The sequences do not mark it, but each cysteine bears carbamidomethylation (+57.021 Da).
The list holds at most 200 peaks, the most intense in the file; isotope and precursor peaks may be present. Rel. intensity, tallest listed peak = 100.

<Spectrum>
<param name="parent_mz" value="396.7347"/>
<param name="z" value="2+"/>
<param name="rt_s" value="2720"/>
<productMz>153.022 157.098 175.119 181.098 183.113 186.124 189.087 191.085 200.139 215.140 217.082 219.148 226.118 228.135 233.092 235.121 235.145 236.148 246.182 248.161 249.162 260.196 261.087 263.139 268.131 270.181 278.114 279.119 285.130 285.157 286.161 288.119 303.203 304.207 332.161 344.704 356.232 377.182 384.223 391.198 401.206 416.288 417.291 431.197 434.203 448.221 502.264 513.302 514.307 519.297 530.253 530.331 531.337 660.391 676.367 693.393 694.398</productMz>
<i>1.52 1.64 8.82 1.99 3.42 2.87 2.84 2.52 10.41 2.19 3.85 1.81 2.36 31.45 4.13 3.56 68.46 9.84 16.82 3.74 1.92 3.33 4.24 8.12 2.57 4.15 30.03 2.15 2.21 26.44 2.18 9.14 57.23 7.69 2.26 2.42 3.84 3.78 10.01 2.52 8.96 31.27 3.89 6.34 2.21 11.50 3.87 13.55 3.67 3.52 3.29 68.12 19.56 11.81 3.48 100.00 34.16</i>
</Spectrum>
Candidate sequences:
1. VYNIGVK, almost certain, 99%
Modifications: none
Chemical formula: C37H61N9O10
Theoretical neutral mass: 791.4541 Da
Explained intensity: 83%
Backbone bonds with an ion: 5 of 6
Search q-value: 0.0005
Precursor neutral mass: 791.455 Da
Peak annotations: int(GV) = 157.098, int(NI-CO) = 200.139, int(NI) = 228.135, a2 = 235.145, a2 M+1 = 236.148, y2 = 246.182, b2 = 263.139, int(IGV) = 270.181, int(YN) = 278.114, int(YN) M+1 = 279.119, int(NIG) = 285.157, int(NIG) M+1 = 286.161, y3 = 303.203, y3 M+1 = 304.207, b3 = 377.182, int(NIGV) = 384.223, int(YNI) = 391.198, y4 = 416.288, y4 M+1 = 417.291, int(YNIG) = 448.221, y5-NH3 = 513.302, y5-NH3 M+1 = 514.307, y5 = 530.331, y5 M+1 = 531.337, y6-NH3 = 676.367, y6 = 693.393, y6 M+1 = 694.398

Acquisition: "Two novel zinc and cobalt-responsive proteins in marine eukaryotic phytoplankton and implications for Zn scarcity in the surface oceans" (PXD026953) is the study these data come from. Log-phase biomass pooled from duplicate cultures; SDS/HEPES lysis, DTT/iodoacetamide, magnetic bead (SP3-like) cleanup, overnight trypsin digestion; reverse-phase LC-MS/MS on a Q Exactive, technical triplicate injections, spectral counting. Experimental condition: organism: Thalassiosira pseudonana; strain: CCMP1335; material: whole cells; treatment: cobalt added (no zinc); time: log phase; medium: EDTA-buffered trace metal seawater medium. Proteolysis: trypsin. Analysis was carried out on Q Exactive.